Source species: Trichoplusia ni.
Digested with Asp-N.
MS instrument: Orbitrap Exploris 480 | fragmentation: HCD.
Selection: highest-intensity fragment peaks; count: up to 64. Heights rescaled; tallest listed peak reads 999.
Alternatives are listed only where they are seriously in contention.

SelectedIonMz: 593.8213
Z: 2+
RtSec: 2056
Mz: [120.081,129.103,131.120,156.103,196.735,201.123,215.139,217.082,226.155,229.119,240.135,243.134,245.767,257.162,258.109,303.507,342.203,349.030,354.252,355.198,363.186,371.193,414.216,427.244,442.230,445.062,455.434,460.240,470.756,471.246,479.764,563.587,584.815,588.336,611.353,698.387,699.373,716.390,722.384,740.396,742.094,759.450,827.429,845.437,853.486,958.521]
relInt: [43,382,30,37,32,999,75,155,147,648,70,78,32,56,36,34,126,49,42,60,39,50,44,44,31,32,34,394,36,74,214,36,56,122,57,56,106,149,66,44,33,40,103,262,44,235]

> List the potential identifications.
DLLEQKPKES
ID confidence: almost certain, 99%

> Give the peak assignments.
a2: 201.123
int. LE-28: 215.139
y2-18: 217.082
int. KP: 226.155
b2: 229.119
int. LE: 243.134
int. QK: 257.162
int. EQ: 258.109
b3: 342.203
int. KPK: 354.252
b6-18^2+: 355.198
y3: 363.186
int. LEQ: 371.193
y7-18^2+: 414.216
y4-18: 442.230
y4: 460.240
y8-18^2+: 470.756
b4: 471.246
y8^2+: 479.764
parent-18^2+: 584.815
y5: 588.336
y6-18: 698.387
y6-17: 699.373
y6: 716.390
y7-18: 827.429
y7: 845.437
y8: 958.521

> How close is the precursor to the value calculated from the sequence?
The error is +3.3 ppm relative to the theoretical m/z of 593.8193.

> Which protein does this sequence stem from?
Eukaryotic translation initiation factor 3 subunit B (LOC113494682, A0A7E5VL21), residues 47 to 56.

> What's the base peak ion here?
The peak at m/z 201.123 comes from a2, that is, the first 2 residues (DL), charge 1+, minus CO.